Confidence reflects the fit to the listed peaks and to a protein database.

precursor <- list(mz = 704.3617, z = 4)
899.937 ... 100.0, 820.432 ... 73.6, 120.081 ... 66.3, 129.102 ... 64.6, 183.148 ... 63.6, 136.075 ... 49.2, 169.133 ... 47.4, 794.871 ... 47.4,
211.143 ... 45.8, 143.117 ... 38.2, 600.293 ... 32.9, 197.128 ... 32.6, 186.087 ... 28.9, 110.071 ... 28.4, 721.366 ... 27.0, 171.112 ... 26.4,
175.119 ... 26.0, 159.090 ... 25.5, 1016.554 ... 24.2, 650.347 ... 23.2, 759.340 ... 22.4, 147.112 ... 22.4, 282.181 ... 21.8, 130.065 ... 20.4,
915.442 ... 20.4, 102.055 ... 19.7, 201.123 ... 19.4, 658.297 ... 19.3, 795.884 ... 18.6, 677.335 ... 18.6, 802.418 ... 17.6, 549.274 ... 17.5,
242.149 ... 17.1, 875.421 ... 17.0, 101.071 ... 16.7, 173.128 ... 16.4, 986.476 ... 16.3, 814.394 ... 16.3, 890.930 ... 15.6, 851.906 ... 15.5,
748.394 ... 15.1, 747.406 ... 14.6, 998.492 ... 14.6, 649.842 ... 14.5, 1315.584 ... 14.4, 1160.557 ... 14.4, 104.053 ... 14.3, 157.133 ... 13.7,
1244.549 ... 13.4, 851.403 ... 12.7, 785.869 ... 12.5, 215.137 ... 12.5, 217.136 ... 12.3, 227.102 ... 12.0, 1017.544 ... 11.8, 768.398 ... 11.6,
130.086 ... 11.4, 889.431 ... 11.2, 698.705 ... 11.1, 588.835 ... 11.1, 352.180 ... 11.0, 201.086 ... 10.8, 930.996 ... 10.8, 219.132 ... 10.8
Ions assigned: immonium Q = 101.071, immonium E = 102.055, immonium H = 110.071, immonium F = 120.081, immonium W = 159.090, internal VP-CO = 169.133, internal TV-CO = 173.128, y1 = 175.119, internal PL-CO = 183.148, internal VP = 197.128, internal AE = 201.086, internal TV = 201.123, internal PL = 211.143, internal QL = 242.149, internal PLA = 282.181, b6-H2O 2+ = 352.180, y4 = 549.274, y16 3+ = 600.293, y11 2+ = 658.297, y5 = 677.335, y19 3+ = 698.705, b6 = 721.366, y13 2+ = 759.340, y14-H2O 2+ = 785.869, y14 2+ = 794.871, b7-H2O = 802.418, y6 = 814.394, b7 = 820.432, y15 2+ = 851.403, y15 2+ iso1 = 851.906, y16-H2O 2+ = 890.930, y16 2+ = 899.937, y7 = 915.442, y8 = 986.476, b9 = 1016.554, y10 = 1244.549, y11 = 1315.584
Best hit: KWASFTVPVPLATTAEEATHQLC[Carbamidomethyl]TR
Posterior probability: 99%
Lower-ranked matches: none found
Molecular formula: C125H196N34O38S
Theoretical neutral mass: 2813.4170 Da
Error: +0.2 ppm
Cleavages seen: 14 of 24
Protein: NACHT domain- and WD repeat-containing protein 1 (NWD1, Q149M9)
Residues: 545-569
Taxon: Homo sapiens
Order taken from the database: K1-T6, P8-V9, L22-T24

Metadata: Sample from Homo sapiens. Sample details: material: ejaculated spermatozoa. The enzyme used for digestion was trypsin. These are HCD spectra.